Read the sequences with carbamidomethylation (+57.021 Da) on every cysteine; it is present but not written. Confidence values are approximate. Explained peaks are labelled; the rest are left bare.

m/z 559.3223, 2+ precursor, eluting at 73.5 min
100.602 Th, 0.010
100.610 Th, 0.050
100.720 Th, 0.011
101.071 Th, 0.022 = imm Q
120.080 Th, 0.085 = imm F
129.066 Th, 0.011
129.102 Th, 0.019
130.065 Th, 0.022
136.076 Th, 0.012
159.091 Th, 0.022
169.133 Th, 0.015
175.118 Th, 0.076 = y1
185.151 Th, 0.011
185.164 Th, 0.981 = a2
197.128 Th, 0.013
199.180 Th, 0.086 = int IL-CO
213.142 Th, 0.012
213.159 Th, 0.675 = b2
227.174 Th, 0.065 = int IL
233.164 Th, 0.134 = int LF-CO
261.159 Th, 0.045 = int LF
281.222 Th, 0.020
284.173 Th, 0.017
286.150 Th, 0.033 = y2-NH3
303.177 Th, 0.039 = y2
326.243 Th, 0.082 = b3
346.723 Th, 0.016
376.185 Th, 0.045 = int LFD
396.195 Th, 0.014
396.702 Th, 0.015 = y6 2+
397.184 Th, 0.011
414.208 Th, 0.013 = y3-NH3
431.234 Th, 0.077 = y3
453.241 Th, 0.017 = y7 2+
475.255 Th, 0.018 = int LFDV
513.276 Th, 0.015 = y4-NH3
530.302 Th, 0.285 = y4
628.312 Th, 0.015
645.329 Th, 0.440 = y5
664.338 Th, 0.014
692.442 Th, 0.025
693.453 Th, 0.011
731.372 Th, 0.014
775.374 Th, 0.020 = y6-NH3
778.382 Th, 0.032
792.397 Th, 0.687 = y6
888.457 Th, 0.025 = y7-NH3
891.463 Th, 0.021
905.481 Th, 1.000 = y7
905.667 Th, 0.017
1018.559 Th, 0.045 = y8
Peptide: VILFDVQQR - 0.99
Modifications: none | Elemental formula: C51H84N14O14 | Theoretical neutral mass: 1116.6291 Da | Bonds covered: 8 of 8 | Neutral mass: 1116.630 Da

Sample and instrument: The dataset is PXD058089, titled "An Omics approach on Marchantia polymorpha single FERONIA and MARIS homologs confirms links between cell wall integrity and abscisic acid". Taxonomy: Marchantia polymorpha. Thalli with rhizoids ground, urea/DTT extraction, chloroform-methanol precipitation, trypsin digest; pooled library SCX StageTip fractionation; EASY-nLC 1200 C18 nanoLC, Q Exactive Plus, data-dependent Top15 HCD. The protease here was trypsin. Spectra were recorded on Q Exactive Plus using HCD fragmentation.